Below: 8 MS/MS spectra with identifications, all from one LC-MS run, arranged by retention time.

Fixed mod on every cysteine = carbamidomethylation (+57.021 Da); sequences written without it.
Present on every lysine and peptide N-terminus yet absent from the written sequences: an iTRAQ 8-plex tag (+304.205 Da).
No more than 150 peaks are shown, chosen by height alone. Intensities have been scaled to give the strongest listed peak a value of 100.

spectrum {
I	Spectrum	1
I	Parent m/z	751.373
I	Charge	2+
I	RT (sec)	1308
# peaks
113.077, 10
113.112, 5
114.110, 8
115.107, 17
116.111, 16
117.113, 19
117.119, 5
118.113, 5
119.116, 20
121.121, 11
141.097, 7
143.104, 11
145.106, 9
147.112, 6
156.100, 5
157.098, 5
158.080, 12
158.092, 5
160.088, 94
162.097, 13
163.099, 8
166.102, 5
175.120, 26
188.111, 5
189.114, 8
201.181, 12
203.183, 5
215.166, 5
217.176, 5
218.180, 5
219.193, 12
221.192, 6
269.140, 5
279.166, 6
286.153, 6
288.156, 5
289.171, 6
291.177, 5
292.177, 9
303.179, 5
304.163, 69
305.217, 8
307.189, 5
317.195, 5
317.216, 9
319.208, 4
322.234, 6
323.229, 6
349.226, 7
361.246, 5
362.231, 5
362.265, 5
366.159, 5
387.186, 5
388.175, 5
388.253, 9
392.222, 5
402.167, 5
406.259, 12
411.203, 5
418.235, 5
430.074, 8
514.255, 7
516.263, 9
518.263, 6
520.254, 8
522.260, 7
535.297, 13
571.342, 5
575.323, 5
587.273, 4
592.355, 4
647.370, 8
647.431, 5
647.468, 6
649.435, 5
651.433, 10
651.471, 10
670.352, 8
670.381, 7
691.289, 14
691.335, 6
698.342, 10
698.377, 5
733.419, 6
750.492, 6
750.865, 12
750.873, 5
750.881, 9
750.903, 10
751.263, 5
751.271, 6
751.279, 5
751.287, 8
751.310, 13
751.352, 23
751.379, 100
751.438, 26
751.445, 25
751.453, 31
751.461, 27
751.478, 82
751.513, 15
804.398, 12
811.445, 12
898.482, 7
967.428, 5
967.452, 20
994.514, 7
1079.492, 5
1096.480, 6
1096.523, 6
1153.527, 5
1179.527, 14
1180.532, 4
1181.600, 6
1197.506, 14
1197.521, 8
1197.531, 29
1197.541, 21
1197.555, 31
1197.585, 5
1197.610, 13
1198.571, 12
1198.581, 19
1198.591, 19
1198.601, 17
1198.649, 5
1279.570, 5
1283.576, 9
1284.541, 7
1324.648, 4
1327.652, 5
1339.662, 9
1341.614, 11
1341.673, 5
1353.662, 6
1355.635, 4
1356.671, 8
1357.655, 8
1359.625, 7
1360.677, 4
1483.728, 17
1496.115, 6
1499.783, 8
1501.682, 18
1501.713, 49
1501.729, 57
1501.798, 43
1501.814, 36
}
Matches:
  TEYLSNADER [99%]
Labelled peaks: 751.379 [precursor²⁺]; 304.163 [y2]; 175.120 [y1]; 119.116 [tag reporter]; 967.452 [y8]; 1198.591 [b8]; 117.113 [tag reporter]; 115.107 [tag reporter]; 116.111 [tag reporter]; 691.289 [y6]; 535.297 [b2]; 406.259 [b1]; 804.398 [y7]; 811.445 [b4]; 121.121 [tag reporter]; 114.110 [tag reporter]; 994.514 [b6-H2O]; 670.381 [a3]; 898.482 [b5]; 286.153 [y2-H2O]; 1096.480 [y9]; 113.112 [tag reporter]; 1327.652 [b9]; 118.113 [tag reporter]; 402.167 [y3-NH3]; 117.119 [tag reporter]; 158.092 [y1-NH3]; 698.377 [b3]

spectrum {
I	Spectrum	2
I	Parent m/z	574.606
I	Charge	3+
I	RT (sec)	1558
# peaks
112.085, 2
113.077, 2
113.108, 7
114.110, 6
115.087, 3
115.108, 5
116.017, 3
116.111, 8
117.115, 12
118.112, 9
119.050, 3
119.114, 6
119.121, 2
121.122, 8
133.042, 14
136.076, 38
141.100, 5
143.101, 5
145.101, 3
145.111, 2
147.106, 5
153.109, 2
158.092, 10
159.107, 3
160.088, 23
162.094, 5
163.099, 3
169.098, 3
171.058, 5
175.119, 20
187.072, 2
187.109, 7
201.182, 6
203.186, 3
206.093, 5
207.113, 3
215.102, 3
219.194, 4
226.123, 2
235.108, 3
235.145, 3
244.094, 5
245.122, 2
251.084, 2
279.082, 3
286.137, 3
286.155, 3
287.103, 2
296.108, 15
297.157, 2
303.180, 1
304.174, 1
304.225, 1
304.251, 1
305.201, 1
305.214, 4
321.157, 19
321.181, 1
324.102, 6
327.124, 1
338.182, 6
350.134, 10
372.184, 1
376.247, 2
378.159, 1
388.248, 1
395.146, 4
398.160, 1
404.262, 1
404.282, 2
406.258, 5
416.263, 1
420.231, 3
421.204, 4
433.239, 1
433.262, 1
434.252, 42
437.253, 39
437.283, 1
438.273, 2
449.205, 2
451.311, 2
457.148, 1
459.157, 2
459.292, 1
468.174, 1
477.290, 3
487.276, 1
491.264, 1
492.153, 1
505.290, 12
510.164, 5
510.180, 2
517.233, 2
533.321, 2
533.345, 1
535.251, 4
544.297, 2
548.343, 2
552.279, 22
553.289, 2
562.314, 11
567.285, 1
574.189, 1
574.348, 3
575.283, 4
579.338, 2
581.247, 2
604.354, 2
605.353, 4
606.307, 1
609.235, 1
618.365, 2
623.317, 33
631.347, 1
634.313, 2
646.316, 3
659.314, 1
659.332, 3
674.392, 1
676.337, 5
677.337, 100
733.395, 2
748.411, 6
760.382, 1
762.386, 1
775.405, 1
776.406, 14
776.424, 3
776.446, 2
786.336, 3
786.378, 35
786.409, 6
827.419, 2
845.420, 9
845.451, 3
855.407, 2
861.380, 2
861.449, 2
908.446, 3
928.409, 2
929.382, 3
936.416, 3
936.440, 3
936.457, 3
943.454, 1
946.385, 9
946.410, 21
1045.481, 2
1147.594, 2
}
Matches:
  EAGDVCYADVYR [99%]
Labelled peaks: 677.337 [b4]; 434.252 [b1]; 437.253 [y3]; 136.076 [imm Y]; 786.378 [y6]; 623.317 [y5]; 552.279 [y4]; 946.410 [y7]; 175.119 [y1]; 321.157 [y2-NH3]; 296.108 [CY-CO internal]; 776.406 [b5]; 133.042 [imm C(cam)]; 505.290 [b2]; 117.115 [tag reporter]; 562.314 [b3]; 350.134 [YAD internal]; 158.092 [y1-NH3]; 118.112 [tag reporter]; 116.111 [tag reporter]; 121.122 [tag reporter]; 187.109 [DV-CO internal]; 113.108 [tag reporter]; 748.411 [a5]; 119.114 [tag reporter]; 338.182 [y2]; 114.110 [tag reporter]; 324.102 [CY internal]; 510.164 [CYAD internal]; 244.094 [AGD internal]; 406.258 [a1]; 115.108 [tag reporter]; 305.214 [cleaved tag]; 535.251 [y4-NH3]; 207.113 [YA-CO internal]; 659.332 [b4-H2O]; 936.440 [b6]; 477.290 [a2]; 929.382 [y7-NH3]; 420.231 [y3-NH3]; 235.108 [YA internal]; 286.137 [ADV internal]; 215.102 [DV internal]; 908.446 [a6]; 119.121 [tag reporter]; 928.409 [y7-H2O]; 187.072 [AD internal]; 1045.481 [y8]; 449.205 [YADV internal]; 544.297 [b3-H2O]; 487.276 [b2-H2O]

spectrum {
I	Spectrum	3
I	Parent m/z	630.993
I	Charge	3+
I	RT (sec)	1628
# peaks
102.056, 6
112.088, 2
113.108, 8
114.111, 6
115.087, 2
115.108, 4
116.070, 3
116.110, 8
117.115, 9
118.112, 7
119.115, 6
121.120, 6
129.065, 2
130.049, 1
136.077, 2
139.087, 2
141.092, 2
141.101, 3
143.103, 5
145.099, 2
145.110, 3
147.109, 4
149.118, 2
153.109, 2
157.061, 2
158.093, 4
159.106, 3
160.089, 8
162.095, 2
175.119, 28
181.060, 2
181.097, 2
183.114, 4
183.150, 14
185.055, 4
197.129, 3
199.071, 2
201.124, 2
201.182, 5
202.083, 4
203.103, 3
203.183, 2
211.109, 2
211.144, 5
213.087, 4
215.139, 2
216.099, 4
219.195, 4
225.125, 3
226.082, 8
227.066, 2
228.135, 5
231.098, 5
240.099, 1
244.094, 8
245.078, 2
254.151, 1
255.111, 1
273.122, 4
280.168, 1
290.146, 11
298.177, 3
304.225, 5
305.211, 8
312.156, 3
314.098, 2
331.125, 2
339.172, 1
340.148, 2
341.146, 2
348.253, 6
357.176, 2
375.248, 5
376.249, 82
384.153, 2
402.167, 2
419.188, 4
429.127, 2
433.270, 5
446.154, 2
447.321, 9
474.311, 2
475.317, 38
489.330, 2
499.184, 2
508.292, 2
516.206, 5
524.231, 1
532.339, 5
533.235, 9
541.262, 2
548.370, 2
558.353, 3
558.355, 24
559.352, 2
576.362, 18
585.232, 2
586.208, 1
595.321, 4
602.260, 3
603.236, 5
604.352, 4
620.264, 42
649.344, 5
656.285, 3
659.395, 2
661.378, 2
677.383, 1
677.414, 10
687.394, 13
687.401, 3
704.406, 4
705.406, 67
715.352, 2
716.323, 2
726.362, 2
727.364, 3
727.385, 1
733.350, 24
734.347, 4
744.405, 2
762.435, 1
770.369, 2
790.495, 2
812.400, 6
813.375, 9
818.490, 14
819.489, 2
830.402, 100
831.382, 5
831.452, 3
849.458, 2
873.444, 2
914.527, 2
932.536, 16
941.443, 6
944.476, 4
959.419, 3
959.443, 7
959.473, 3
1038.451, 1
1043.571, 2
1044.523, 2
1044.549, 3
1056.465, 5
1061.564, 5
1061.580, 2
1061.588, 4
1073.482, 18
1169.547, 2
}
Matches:
  AVTELNEPLSNEDR [99%]
Labelled peaks: 830.402 [y7]; 376.249 [b1]; 705.406 [b4]; 620.264 [y5]; 475.317 [b2]; 175.119 [y1]; 558.355 [b3-H2O]; 733.350 [y6]; 1073.482 [y9]; 576.362 [b3]; 932.536 [b6]; 183.150 [PL-CO internal]; 818.490 [b5]; 290.146 [y2]; 677.414 [a4]; 533.235 [y4]; 447.321 [a2]; 813.375 [y7-NH3]; 117.115 [tag reporter]; 116.110 [tag reporter]; 226.082 [NE-H2O internal]; 244.094 [NE internal]; 305.211 [cleaved tag]; 113.108 [tag reporter]; 118.112 [tag reporter]; 959.443 [y8]; 121.120 [tag reporter]; 119.115 [tag reporter]; 114.111 [tag reporter]; 941.443 [y8-H2O]; 102.056 [imm E]; 812.400 [y7-H2O]; 348.253 [a1]; 211.144 [PL internal]; 231.098 [TE internal]; 516.206 [y4-NH3]; 1056.465 [y9-NH3]; 603.236 [y5-NH3]; 228.135 [LN internal]; 158.093 [y1-NH3]; 419.188 [y3]; 183.114 [VT-H2O internal]; 213.087 [TE-H2O internal]; 202.083 [SN internal]; 115.108 [tag reporter]; 216.099 [NE-CO internal]; 273.122 [y2-NH3]; 734.347 [y6+i]; 298.177 [PLS internal]; 687.401 [b4-H2O]; 1044.549 [b7-NH3]; 203.103 [TE-CO internal]; 656.285 [PLSNED internal]; 602.260 [y5-H2O]; 341.146 [NEP internal]; 1061.580 [b7]; 331.125 [SNE internal]; 1169.547 [y10-NH3]; 790.495 [a5]; 446.154 [SNED internal]; 541.262 [PLSNE internal]; 357.176 [ELN internal]; 112.088 [imm R-NH3]; 201.124 [VT internal]; 716.323 [y6-NH3]; 1043.571 [b7-H2O]; 548.370 [a3]; 914.527 [b6-H2O]; 402.167 [y3-NH3]; 227.066 [ED-H2O internal]; 819.489 [b5+i]; 245.078 [ED internal]

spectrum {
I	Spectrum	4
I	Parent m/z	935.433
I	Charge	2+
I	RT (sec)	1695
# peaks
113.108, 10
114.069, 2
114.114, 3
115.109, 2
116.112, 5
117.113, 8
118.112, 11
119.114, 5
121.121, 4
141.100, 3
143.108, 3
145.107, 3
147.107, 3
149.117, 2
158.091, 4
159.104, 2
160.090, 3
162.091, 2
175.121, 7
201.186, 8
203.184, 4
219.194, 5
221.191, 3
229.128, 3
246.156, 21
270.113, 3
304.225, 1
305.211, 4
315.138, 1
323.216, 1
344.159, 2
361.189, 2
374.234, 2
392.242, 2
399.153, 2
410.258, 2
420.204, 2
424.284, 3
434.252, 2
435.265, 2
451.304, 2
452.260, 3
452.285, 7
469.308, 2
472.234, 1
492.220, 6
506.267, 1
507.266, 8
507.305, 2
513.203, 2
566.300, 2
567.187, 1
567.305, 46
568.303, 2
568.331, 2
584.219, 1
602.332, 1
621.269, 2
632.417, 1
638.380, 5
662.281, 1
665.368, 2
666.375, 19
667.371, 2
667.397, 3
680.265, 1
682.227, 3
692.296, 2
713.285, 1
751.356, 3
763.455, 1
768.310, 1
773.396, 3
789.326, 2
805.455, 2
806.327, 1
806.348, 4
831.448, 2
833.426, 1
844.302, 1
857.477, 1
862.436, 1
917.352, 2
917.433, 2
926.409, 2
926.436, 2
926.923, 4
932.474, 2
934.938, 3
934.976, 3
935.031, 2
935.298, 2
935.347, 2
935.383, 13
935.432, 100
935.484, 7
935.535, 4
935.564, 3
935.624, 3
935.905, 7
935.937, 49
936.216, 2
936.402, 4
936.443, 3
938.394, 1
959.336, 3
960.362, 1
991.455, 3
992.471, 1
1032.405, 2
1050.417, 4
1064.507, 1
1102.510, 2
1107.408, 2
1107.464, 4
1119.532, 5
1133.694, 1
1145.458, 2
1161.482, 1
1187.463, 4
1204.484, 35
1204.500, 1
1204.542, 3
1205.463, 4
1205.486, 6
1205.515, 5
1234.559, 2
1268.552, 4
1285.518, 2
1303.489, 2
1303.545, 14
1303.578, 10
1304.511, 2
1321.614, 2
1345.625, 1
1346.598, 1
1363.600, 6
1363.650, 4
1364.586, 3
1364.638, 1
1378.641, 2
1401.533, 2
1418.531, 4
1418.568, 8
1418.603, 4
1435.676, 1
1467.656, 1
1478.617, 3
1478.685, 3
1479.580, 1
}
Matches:
  FDVPGDENAEMDAR [99%]
Labelled peaks: 935.432 [precursor²⁺]; 567.305 [b2]; 1204.484 [y11]; 246.156 [y2]; 666.375 [b3]; 1303.545 [y12]; 118.112 [tag reporter]; 113.108 [tag reporter]; 1418.568 [y13]; 117.113 [tag reporter]; 452.285 [b1]; 175.121 [y1]; 492.220 [y4]; 116.112 [tag reporter]; 119.114 [tag reporter]; 638.380 [a3]; 158.091 [y1-NH3]; 1187.463 [y11-NH3]; 1050.417 [y9]; 806.348 [y7]; 121.121 [tag reporter]; 305.211 [cleaved tag]; 926.923 [precursor-NH3²⁺]; 114.114 [tag reporter]; 229.128 [y2-NH3]; 424.284 [a1]; 361.189 [y3]; 568.303 [b2+i]; 1401.533 [y13-NH3]; 692.296 [y6]; 1378.641 [b10]; 621.269 [y5]; 1032.405 [y9-H2O]; 115.109 [tag reporter]; 789.326 [y7-NH3]; 399.153 [PGDE internal]; 344.159 [y3-NH3]; 926.436 [precursor-H2O²⁺]; 1064.507 [b7]

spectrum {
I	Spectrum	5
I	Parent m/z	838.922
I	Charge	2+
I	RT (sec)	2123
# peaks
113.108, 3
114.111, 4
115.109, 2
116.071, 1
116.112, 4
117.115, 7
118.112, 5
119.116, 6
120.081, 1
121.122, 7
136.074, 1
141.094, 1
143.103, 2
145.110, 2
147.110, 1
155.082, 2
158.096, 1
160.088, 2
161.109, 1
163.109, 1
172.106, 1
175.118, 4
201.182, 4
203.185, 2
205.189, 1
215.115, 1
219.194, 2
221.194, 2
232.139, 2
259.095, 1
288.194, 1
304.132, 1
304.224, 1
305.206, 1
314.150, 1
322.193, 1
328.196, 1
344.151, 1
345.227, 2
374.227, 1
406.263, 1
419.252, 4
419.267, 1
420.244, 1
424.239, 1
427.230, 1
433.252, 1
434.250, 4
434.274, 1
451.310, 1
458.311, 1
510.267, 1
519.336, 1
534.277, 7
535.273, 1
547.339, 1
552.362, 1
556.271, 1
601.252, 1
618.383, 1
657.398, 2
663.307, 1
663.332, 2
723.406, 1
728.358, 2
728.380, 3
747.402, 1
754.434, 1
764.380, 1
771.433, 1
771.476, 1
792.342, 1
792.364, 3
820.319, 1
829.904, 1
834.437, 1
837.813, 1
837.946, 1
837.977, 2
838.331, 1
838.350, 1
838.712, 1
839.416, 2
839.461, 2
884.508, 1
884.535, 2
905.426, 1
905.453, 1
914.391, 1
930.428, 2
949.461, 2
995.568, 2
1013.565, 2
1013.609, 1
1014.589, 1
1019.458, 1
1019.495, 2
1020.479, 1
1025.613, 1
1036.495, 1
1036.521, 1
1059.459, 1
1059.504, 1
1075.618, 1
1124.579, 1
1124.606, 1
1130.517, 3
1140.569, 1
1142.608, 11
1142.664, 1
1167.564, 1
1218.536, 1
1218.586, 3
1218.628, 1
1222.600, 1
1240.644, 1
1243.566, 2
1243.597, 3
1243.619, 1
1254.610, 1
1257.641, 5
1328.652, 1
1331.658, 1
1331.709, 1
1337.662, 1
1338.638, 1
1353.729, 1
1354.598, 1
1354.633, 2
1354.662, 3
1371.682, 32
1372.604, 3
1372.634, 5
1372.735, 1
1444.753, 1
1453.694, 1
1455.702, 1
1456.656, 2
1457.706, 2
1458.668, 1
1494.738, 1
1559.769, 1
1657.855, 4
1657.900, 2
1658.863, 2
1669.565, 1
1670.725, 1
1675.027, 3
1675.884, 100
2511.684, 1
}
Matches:
  ELAESDFASTFR [90%]
Labelled peaks: 121.122 [tag reporter]; 117.115 [tag reporter]; 119.116 [tag reporter]; 118.112 [tag reporter]; 116.112 [tag reporter]; 114.111 [tag reporter]; 175.118 [y1]; 434.250 [b1]; 1130.517 [y10]; 1243.597 [y11]; 728.380 [y6]; 113.108 [tag reporter]; 930.428 [y8]; 949.461 [b6]; 115.109 [tag reporter]; 618.383 [b3]; 1059.459 [y9]; 547.339 [b2]; 519.336 [a2]; 1254.610 [b9]; 829.904 [precursor-H2O²⁺]; 1167.564 [b8]; 406.263 [a1]; 834.437 [b5]; 510.267 [y4]; 1337.662 [b10-H2O]

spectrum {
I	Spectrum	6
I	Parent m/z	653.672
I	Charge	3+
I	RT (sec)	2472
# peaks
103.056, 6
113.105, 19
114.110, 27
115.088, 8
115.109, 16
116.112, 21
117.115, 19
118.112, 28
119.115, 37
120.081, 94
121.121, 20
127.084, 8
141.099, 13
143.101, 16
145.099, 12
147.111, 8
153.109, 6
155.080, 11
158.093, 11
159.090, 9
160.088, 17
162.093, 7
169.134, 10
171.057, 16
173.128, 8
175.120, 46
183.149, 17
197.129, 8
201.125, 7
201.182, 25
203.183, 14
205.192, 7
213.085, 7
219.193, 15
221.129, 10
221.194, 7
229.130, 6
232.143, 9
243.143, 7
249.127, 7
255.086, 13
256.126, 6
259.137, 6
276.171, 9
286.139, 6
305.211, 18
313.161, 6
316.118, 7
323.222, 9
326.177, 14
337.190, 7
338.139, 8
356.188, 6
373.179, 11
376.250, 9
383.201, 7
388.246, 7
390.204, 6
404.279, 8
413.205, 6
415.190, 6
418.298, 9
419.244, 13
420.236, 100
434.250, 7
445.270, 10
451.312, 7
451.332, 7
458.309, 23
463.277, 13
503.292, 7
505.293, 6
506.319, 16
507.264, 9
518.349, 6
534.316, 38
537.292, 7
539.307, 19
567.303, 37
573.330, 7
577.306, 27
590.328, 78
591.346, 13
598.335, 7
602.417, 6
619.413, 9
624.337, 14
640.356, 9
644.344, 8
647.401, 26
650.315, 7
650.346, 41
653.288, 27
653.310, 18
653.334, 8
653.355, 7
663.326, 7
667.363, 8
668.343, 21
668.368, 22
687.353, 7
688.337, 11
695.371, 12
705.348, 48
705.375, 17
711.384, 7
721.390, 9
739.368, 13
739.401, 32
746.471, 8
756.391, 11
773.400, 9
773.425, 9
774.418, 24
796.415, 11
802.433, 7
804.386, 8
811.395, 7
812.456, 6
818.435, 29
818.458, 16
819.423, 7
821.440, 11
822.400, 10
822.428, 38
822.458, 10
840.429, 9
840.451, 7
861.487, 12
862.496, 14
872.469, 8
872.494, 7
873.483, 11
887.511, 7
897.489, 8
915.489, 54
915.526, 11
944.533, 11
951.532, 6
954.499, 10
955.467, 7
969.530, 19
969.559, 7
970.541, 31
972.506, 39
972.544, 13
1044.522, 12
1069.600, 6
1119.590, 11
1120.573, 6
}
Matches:
  DFTATFGPLDSLNTR [99%]
Labelled peaks: 420.236 [b1]; 590.328 [y5]; 915.489 [y8]; 705.348 [y6]; 175.120 [y1]; 650.346 [b3-H2O]; 972.506 [y9]; 822.428 [b5-H2O]; 567.303 [b2]; 119.115 [tag reporter]; 739.401 [b4]; 818.435 [y7]; 118.112 [tag reporter]; 114.110 [tag reporter]; 668.368 [b3]; 116.112 [tag reporter]; 121.121 [tag reporter]; 113.105 [tag reporter]; 117.115 [tag reporter]; 539.307 [a2]; 305.211 [cleaved tag]; 115.109 [tag reporter]; 1044.522 [b7]; 688.337 [y6-NH3]; 155.080 [GP internal]; 1119.590 [y10]; 158.093 [y1-NH3]; 373.179 [y3-NH3]; 954.499 [y9-H2O]; 276.171 [y2]; 640.356 [a3]; 721.390 [b4-H2O]; 173.128 [SL-CO internal]; 897.489 [y8-H2O]; 243.143 [y4-H2O²⁺]; 687.353 [y6-H2O]; 503.292 [y4]; 201.125 [SL internal]; 840.451 [b5]; 955.467 [y9-NH3]; 390.204 [y3]; 413.205 [PLDS internal]; 259.137 [y2-NH3]

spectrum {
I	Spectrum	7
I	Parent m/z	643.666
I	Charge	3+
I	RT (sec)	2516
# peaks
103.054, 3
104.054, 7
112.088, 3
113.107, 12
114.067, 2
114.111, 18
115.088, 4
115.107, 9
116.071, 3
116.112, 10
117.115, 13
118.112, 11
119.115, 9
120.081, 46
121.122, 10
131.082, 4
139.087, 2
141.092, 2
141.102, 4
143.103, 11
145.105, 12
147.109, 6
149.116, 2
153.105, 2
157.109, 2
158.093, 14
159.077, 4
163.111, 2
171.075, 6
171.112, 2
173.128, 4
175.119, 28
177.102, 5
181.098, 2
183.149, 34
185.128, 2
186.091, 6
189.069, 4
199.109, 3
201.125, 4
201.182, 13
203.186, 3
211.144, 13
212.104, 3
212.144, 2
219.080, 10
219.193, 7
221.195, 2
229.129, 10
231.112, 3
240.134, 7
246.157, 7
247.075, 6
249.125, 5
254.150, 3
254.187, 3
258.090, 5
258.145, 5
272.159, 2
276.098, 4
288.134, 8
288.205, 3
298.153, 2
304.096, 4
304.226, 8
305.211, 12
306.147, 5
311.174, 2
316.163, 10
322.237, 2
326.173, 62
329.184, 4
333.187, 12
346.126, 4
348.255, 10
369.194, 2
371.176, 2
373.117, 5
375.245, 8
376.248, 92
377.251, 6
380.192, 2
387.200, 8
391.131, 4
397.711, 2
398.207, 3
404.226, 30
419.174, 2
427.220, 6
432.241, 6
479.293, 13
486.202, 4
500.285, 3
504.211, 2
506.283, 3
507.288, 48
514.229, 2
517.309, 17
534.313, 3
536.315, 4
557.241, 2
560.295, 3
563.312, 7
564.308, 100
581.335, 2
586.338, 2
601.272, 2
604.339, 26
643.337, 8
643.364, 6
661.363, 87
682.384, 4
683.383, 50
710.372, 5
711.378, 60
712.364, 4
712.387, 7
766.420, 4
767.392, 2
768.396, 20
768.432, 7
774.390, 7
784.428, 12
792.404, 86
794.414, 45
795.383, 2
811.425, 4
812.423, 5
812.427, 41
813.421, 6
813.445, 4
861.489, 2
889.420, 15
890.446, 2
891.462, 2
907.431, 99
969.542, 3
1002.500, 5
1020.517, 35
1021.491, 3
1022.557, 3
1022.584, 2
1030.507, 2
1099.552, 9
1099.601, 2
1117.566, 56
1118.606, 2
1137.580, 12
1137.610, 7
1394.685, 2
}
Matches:
  AMGFTPLDMGSLASAR [99%]
Labelled peaks: 564.308 [b3]; 907.431 [y9]; 376.248 [b1]; 661.363 [y7]; 792.404 [y8]; 326.173 [PLD internal]; 711.378 [b4]; 1117.566 [y11]; 683.383 [a4]; 507.288 [b2]; 794.414 [b5-H2O]; 812.427 [b5]; 1020.517 [y10]; 183.149 [PL-CO internal]; 404.226 [y4]; 175.119 [y1]; 604.339 [y6]; 114.111 [tag reporter]; 517.309 [y5]; 889.420 [y9-H2O]; 158.093 [y1-NH3]; 211.144 [PL internal]; 479.293 [a2]; 117.115 [tag reporter]; 305.211 [cleaved tag]; 113.107 [tag reporter]; 333.187 [y3]; 784.428 [a5]; 1137.580 [b8]; 118.112 [tag reporter]; 348.255 [a1]; 121.122 [tag reporter]; 116.112 [tag reporter]; 229.129 [y2-NH3]; 219.080 [DM-CO internal]; 316.163 [y3-NH3]; 1099.552 [y11-H2O]; 115.107 [tag reporter]; 119.115 [tag reporter]; 387.200 [y4-NH3]; 288.134 [GFT-H2O internal]; 712.387 [b4+i]; 240.134 [GSL-H2O internal]; 774.390 [y8-H2O]; 104.054 [imm M]; 246.157 [y2]; 427.220 [TPLD internal]; 247.075 [DM internal]; 377.251 [b1+i]; 258.145 [GSL internal]; 1002.500 [y10-H2O]; 249.125 [FT internal]; 258.090 [MGS-H2O internal]; 306.147 [GFT internal]; 173.128 [SL-CO internal]; 391.131 [DMGS internal]; 201.125 [SL internal]; 276.098 [MGS internal]; 304.096 [DMG internal]; 189.069 [MG internal]; 159.077 [AS internal]; 329.184 [GSLA internal]; 536.315 [a3]; 131.082 [AS-CO internal]; 254.150 [SLA-H2O internal]; 1022.557 [b7]; 231.112 [FT-H2O internal]; 112.088 [imm R-NH3]; 199.109 [TP internal]; 500.285 [y5-NH3]; 171.112 [TP-CO internal]; 272.159 [SLA internal]; 514.229 [PLDMG internal]; 157.109 [y1-H2O]; 185.128 [LA internal]; 586.338 [y6-H2O]; 1394.685 [b11-H2O]; 181.098 [TP-H2O internal]; 891.462 [b6-H2O]

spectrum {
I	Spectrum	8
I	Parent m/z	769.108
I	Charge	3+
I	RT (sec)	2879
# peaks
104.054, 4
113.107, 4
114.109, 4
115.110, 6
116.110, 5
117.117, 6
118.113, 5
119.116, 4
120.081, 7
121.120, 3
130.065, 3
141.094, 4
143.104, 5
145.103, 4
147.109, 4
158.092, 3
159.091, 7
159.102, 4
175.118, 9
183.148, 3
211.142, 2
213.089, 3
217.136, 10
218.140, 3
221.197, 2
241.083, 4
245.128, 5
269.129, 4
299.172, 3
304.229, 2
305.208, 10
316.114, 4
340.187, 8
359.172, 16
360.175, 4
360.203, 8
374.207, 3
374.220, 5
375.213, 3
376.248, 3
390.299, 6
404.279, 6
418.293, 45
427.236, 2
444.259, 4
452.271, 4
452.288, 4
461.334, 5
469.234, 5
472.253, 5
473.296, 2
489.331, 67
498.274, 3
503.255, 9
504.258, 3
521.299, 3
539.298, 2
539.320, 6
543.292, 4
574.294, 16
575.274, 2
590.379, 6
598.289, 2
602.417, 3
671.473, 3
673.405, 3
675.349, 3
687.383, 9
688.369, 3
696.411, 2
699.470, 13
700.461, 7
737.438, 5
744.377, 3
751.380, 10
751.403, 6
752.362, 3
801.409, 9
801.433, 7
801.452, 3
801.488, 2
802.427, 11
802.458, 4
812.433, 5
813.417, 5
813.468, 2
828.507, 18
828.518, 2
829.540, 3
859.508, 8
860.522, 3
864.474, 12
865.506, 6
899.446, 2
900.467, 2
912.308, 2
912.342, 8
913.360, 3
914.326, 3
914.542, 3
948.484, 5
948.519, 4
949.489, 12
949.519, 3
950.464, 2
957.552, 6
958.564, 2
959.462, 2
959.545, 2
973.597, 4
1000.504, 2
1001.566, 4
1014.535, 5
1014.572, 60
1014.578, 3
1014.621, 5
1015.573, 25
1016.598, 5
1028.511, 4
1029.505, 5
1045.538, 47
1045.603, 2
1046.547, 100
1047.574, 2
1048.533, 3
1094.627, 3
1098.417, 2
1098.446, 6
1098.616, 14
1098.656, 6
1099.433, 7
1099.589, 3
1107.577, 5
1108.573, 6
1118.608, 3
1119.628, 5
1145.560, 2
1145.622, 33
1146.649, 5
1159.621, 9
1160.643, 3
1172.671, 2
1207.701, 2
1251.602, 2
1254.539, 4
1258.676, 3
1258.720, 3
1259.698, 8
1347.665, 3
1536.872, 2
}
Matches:
  VSVFQTQLPSLGAGLLQSR [90%]
Labelled peaks: 1098.616 [y11]; 175.118 [y1]; 590.379 [b3]; 117.117 [tag reporter]; 404.279 [b1]; 865.506 [b5]; 115.110 [tag reporter]; 245.128 [y2-NH3]; 118.113 [tag reporter]; 737.438 [b4]; 116.110 [tag reporter]; 119.116 [tag reporter]; 114.109 [tag reporter]; 1001.566 [y10]; 113.107 [tag reporter]; 914.542 [y9]; 121.120 [tag reporter]; 801.452 [y8]; 1094.627 [b7]; 158.092 [y1-NH3]; 673.405 [y6]; 473.296 [b2-H2O]; 1207.701 [b8]

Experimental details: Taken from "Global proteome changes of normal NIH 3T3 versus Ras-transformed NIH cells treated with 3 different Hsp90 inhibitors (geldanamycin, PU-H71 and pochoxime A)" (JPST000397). This one is from Mus musculus. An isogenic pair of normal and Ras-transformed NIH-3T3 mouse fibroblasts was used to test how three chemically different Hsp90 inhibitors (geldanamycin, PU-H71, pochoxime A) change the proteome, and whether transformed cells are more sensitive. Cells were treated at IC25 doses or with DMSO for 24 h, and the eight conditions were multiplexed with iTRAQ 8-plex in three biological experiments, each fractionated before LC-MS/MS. Recorded for this sample: material: cultured fibroblast cells; time: 24 h treatment; medium: DMEM with 10% fetal bovine serum; mixed in run: normal NIH-3T3 and Ras-transformed NIH-3T3 cells treated with vehicle (DMSO), geldanamycin, PU-H71 or pochoxime A. The enzyme used for digestion was trypsin. Mass spectrometer used: TripleTOF 5600.